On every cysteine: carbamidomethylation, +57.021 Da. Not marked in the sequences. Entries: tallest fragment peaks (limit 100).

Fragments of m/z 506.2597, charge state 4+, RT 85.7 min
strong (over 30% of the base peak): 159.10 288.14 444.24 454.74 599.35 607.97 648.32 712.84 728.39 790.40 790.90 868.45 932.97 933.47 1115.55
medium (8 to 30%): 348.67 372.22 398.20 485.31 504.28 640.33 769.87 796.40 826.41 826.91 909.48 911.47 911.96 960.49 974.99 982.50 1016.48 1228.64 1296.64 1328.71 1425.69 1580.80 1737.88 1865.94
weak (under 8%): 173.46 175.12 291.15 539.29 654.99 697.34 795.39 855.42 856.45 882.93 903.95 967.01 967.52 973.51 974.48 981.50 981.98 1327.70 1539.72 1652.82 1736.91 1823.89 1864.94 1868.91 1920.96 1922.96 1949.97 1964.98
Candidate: SIPGLNEQCVLVDHRER
Probability correct: 99%
Modifications: only the fixed ones; Calculated monoisotopic mass: 2021.0113 Da; Share of listed intensity explained: 77%; Protein match: Short transient receptor potential channel 4 (Trpc4, Q9QUQ5); Position in protein: 894-910; Organism: Mus musculus; Measured neutral mass: 2021.010 Da
Interpreted peaks:
- z1, 159.10
- y1, 175.12
- z2, 288.14
- z4++, 291.15
- z5++, 348.67
- c4, 372.22
- z6++, 398.20
- z3, 444.24
- z7++, 454.74
- c5, 485.31
- z8++, 504.28
- c6, 599.35
- z16+++, 640.33
- z10++, 648.32
- z5+H, 697.34
- z11++, 712.84
- c7, 728.39
- z12++, 769.87
- c14++, 790.40
- c14++ M+1, 790.90
- z6, 795.39
- z6+H, 796.40
- z13++, 826.41
- z13++ M+1, 826.91
- c8, 856.45
- c15++, 868.45
- c16++, 932.97
- c16++ M+1, 933.47
- c9, 1016.48
- c10, 1115.55
- c11, 1228.64
- c12, 1327.70
- c12 M+1, 1328.71
- z11+H, 1425.69
- z13+H, 1652.82
- c16, 1864.94

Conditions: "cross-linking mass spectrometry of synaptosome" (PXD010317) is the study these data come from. Derived from Mus musculus. Proteins were cut into peptides with trypsin. The spectra come from LTQ Orbitrap Elite, and fragmentation was by ETD.